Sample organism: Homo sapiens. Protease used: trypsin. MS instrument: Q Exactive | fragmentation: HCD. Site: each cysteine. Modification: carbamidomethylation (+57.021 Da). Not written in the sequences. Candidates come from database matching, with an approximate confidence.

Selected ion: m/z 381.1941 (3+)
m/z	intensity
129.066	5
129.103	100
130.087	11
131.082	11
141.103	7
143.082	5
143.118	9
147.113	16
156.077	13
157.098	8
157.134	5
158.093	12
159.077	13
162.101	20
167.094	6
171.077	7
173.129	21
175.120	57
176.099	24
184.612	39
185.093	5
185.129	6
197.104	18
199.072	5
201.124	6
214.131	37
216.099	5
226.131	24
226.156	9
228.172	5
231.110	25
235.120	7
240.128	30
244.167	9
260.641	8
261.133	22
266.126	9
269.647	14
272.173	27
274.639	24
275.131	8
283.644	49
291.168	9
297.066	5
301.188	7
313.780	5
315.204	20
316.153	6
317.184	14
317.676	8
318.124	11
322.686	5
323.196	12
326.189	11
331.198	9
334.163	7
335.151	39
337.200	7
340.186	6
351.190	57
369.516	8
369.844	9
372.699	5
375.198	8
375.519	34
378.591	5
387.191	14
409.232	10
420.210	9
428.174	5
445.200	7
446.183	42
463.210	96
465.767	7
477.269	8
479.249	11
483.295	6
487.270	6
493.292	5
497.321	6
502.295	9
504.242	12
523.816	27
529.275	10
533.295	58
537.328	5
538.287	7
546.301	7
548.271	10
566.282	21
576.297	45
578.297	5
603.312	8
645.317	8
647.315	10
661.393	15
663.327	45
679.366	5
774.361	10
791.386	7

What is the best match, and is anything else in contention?
GRHQSLQCR
Posterior probability: 99%

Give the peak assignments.
  158.093 y1-NH3
  167.094 b3-H2O^2
  173.129 int(SL-CO)
  175.120 y1
  176.099 b3^2
  197.104 b2-NH3
  201.124 int(SL)
  214.131 b2
  216.099 int(QS)
  240.128 b4^2
  266.126 int(HQ)
  274.639 b5-H2O^2
  275.131 b5-NH3^2
  283.644 b5^2
  318.124 y2-NH3
  323.196 a3
  334.163 b3-NH3
  335.151 y2
  340.186 b6^2
  351.190 b3
  375.519 parent-NH3^3
  387.191 y6-H2O^2
  445.200 y3-H2O
  446.183 y3-NH3
  463.210 y3
  479.249 b4
  538.287 a5
  548.271 b5-H2O
  566.282 b5
  576.297 y4
  645.317 y5-H2O
  663.327 y5
  679.366 b6
  774.361 y6-NH3
  791.386 y6